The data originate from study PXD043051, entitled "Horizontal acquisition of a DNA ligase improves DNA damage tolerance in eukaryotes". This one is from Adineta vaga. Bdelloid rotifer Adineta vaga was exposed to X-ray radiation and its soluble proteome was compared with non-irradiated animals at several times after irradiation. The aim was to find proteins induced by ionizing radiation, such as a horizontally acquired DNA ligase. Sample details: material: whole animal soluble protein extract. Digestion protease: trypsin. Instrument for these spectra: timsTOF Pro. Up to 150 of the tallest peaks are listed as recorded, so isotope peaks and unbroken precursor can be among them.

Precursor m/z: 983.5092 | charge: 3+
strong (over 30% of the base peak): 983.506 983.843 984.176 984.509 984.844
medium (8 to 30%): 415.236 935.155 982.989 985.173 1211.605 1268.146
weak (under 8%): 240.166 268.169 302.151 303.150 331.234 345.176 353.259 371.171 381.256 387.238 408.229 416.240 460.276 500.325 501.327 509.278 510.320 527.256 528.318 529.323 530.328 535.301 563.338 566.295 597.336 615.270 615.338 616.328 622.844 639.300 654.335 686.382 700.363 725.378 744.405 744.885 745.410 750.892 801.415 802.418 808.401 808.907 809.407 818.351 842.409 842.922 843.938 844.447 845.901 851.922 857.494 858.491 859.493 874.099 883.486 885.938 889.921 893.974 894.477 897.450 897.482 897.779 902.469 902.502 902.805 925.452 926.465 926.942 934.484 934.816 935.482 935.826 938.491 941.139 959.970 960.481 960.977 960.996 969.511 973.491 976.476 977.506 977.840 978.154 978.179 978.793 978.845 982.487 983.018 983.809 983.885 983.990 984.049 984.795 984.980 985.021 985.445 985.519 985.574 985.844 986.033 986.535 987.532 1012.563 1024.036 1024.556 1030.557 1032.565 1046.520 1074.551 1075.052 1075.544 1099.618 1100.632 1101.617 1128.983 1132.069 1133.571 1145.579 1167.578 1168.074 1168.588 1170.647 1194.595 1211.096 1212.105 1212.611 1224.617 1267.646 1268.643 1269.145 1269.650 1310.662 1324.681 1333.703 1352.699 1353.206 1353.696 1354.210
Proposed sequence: FPGIISADTKPGGGTTDYAIEIFHEALK [75%]; or PFGIISADTKPGGGTTDYAIEIFHEALK [25%]
Measured neutral mass: 2947.506 Da
Marked peaks, taking the likeliest candidate:
331.234 → y3+
460.276 → y4+
597.336 → y5+
744.405 → y6+
857.494 → y7+
986.535 → y8+
1099.618 → y9+
1170.647 → y10+
1333.703 → y11+
959.970 → y18++
1024.036 → y19++
1074.551 → y20++
1132.069 → y21++
1167.578 → y22++
1211.096 → y23++
1267.646 → y24++
1352.699 → y26++
934.484 → y27+++
302.151 → b3+
415.236 → b4+
528.318 → b5+
686.382 → b7+
801.415 → b8+
902.469 → b9+
1030.557 → b10+
700.363 → b15++
750.892 → b16++
808.401 → b17++
889.921 → b18++
925.452 → b19++
1046.520 → b21++
969.511 → y8-NH3+
1012.563 → b10-H2O+
1224.617 → b13-NH3+
973.491 → b20-NH3++
1168.074 → b23-NH3++
387.238 → a4+
500.325 → a5+
977.506 → prec-H2O+++
983.506 → prec+++
345.176 → int DTK
416.240 → b4+ iso1
501.327 → a5+ iso1
529.323 → b5+ iso1
745.410 → y6+ iso1
802.418 → b8+ iso1
858.491 → y7+ iso1
859.493 → y7+ iso2
934.816 → y27+++ iso1
935.155 → y27+++ iso2
935.482 → y27+++ iso3
977.840 → prec-H2O+++ iso1
978.179 → prec-H2O+++ iso2
983.843 → prec+++ iso1
987.532 → y8+ iso1
1075.052 → y20++ iso1
1211.605 → y23++ iso1
1212.105 → y23++ iso2
1212.611 → y23++ iso3
1268.146 → y24++ iso1
1268.643 → y24++ iso2
1269.145 → y24++ iso3
1353.206 → y26++ iso1